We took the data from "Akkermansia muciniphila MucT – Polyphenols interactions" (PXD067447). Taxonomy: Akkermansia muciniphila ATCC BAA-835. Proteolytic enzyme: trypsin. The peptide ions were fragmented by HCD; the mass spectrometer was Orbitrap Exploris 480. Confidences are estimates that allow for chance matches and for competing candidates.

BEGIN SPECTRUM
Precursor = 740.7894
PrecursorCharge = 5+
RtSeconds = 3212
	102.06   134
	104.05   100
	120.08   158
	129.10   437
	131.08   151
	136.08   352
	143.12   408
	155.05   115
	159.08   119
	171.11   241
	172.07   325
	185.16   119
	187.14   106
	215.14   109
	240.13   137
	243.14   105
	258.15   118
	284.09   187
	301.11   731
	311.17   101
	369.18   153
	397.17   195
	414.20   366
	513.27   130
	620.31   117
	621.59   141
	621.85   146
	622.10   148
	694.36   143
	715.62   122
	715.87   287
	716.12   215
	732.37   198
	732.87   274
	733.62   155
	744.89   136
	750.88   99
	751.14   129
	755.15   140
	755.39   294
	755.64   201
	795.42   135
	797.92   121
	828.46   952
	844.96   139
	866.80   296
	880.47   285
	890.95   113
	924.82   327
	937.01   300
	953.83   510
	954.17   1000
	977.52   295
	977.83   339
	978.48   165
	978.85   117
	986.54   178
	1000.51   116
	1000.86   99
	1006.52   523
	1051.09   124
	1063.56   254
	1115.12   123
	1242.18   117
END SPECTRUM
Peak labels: immonium E (102.06), immonium M (104.05), immonium F (120.08), internal SA-CO (131.08), internal GL-CO (143.12), b2-NH3 (155.05), internal SA (159.08), internal GL (171.11), b2 (172.07), internal EL-CO (215.14), internal GLS-H2O (240.13), internal EL (243.14), internal GLS (258.15), b3-NH3 (284.09), b3 (301.11), b4-NH3 (397.17), b4 (414.20), b5 (513.27), y12++ (744.89), y13++ (795.42), y22+++ (828.46), y14++ (844.96), y23+++ (866.80), y15++ (880.47), y24+++ (924.82), y16++ (937.01), y25+++ (953.83), y25+++ isotope (954.17), y26+++ (977.52), y17++ (986.54), y8 (1006.52), y22++ (1242.18)
Interpretation: GNELVGLSASC(+71.04)DPSAQKVLAVTHTMISRFLEQAR - 0.35 / something unlisted - 0.65
Neutral mass: 3698.911 Da